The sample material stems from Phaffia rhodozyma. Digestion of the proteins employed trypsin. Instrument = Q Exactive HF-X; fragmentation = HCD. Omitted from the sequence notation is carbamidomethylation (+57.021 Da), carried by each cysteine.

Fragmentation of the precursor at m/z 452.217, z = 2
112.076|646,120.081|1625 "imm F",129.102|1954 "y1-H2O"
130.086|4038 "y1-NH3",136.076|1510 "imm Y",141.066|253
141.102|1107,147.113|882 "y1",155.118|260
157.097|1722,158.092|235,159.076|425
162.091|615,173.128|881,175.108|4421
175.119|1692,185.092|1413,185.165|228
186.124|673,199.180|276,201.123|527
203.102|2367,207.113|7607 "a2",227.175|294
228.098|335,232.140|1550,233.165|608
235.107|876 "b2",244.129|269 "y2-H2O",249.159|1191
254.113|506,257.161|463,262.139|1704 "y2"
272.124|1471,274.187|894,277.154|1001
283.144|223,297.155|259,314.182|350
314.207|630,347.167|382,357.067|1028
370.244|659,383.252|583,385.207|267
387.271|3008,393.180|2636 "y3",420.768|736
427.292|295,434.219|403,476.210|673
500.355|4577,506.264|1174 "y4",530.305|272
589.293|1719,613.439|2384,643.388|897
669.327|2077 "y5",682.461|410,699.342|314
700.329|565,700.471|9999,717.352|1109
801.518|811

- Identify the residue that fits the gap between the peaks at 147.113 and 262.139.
  Difference 115.026, in line with aspartate (D) (residue mass 115.027).

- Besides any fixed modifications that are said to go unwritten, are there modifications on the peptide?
  No.

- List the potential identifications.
  SFYIMDK (confident, 99%)
Apparently also in the isolation window: TTSLILVR (2+, m/z 451.79): 175.119 -> y1; 203.102 -> b2; 274.187 -> y2; 387.271 -> y3; 500.355 -> y4; 613.439 -> y5; 700.471 -> y6; 801.518 -> y7